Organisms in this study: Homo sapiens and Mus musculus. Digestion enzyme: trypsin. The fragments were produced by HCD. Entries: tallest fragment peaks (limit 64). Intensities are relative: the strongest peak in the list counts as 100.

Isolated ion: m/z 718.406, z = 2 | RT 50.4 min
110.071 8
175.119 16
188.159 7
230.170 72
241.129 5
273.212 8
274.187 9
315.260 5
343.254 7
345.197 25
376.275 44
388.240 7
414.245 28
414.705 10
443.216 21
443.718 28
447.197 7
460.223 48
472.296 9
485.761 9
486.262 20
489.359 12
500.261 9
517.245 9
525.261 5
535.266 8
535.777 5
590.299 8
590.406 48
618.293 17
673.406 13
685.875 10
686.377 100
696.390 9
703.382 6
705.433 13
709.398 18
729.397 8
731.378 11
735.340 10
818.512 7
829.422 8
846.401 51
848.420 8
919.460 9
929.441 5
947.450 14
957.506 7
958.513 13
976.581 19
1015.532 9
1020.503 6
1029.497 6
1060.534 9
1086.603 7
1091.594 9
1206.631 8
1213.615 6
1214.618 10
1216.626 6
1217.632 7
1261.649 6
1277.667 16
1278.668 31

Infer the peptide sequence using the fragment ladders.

The precursor at m/z 718.406 with charge 2+ has a neutral mass of 1434.797 Da.

y ladder, read from the C-terminal end, beginning with water plus a proton (19.018):
y1 376.275: +357.257 = K(+229.16)
y2 489.359: +113.084 = L/I
y3 590.406: +101.047 = T
y4 705.433: +115.027 = D
y5 818.512: +113.079 = L/I
y7 976.581: +158.069 = maybe A + S, or G + T; order not shown
Between the last y ion and the whole peptide (MH+): 459.22 = maybe D + D, after taking off the terminal +229.16

b-ion series, N-terminus onward, starting at 1.007 (a proton):
b1 345.197: +344.190 = D with the terminal +229.16
b2 460.223: +115.026 = D
b3 517.245: +57.022 = G
b4 618.293: +101.048 = T
b5 731.378: +113.085 = L/I
b6 846.401: +115.023 = D
b7 947.450: +101.049 = T
b8 1060.534: +113.084 = L/I
From the final b ion to the full peptide (MH+, water subtracted): 357.26 = K(+229.16)

Sequence matched: [TMT6plex]-DDGTLDTLK[TMT6plex] (theoretical mass 1434.797 Da). The ladders do not distinguish L from I.

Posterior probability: 99%
Annotated peaks: 376.28 y1; 489.36 y2; 590.41 y3; 705.43 y4; 818.51 y5; 976.58 y7; 345.20 b1; 460.22 b2; 517.25 b3; 618.29 b4; 731.38 b5; 846.40 b6; 947.45 b7; 1060.53 b8; 929.44 b7-H2O; 590.30 a4; 703.38 a5; 919.46 a7; 709.40 precursor-H2O²⁺; 230.17 intact tag